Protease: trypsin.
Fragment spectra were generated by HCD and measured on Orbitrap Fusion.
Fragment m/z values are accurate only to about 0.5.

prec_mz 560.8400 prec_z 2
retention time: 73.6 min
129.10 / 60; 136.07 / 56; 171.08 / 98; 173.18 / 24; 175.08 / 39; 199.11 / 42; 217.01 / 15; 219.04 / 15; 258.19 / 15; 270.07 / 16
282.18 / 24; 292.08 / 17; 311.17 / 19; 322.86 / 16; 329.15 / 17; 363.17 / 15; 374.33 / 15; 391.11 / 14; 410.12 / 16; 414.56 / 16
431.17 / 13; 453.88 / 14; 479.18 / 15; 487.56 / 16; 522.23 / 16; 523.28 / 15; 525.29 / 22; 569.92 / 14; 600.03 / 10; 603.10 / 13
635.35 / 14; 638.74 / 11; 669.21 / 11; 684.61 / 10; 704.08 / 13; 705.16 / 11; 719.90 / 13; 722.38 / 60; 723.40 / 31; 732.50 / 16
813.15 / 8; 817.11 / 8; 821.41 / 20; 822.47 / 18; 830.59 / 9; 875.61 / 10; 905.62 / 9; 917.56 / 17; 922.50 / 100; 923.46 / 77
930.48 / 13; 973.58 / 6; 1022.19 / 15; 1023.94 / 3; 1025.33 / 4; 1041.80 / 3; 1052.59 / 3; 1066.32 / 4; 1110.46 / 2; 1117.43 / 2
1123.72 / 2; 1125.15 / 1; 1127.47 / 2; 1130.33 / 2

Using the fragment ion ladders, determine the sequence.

The precursor at m/z 560.8400, charge 2+, has a neutral mass of 1119.665 Da.

y series, read from the C-terminus, starting from water plus a proton (19.018):
y1 175.08: +156.06 = R
y 522.23: +347.15 = an unresolved gap
y 635.35: +113.12 = L/I
y 722.38: +87.03 = S
y 821.41: +99.03 = V
y 922.50: +101.09 = T
The whole peptide (MH+) lies 198.17 above the last y ion, matching possibly P + T, or V + V

Reading, N- to C-terminus: (198.17 Da)TVSL(347.15 Da)R (unresolved stretches are given as masses). I and L are not distinguished.

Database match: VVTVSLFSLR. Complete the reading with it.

- VV: calculated 198.137, observed 198.17
- FSL: calculated 347.185, observed 347.15
Whole peptide: calculated 1119.665 Da, measured 1119.665.

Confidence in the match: firm
Peak annotations:
922.50,y8
171.08,a2
722.38,y6
199.11,b2
175.08,y1
723.40,y6 iso1
282.18,b3-H2O
821.41,y7
270.07,y2-H2O
522.23,y4
635.35,y5